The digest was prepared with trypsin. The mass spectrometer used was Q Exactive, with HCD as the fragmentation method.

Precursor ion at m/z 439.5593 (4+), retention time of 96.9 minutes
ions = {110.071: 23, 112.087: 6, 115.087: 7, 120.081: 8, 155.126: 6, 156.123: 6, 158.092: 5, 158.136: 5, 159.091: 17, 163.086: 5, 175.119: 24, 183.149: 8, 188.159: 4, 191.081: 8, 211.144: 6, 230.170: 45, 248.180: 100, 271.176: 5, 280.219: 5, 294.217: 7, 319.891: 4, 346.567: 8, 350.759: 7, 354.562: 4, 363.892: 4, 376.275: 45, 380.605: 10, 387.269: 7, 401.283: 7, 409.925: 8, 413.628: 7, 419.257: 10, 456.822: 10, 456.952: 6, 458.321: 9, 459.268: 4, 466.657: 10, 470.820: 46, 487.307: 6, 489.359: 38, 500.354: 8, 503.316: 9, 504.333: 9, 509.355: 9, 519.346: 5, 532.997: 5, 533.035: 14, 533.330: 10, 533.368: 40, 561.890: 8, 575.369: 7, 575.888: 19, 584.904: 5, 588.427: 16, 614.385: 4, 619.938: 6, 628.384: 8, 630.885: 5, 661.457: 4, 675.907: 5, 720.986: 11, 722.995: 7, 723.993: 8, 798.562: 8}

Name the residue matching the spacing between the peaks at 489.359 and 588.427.
The gap is 99.068, which matches valine (V), residue mass 99.068.

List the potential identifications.
[TMT6plex]-K[TMT6plex]LTRPLVLK[TMT6plex]
Estimated confidence: almost certain, 99%
Runners-up: n/a

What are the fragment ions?
376.28 y1
489.36 y2
588.43 y3
798.56 y5
584.90 y8++
294.22 b1++
350.76 b2++
401.28 b3++
319.89 b4+++
470.82 b4-NH3++
519.35 b5-NH3++
575.89 b6-NH3++
112.09 Imm-R-NH3
230.17 tag ion

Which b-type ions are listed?
b1, b2, b3 and b4.

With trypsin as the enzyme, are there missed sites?
No cut occurred after K1, so the count is 1.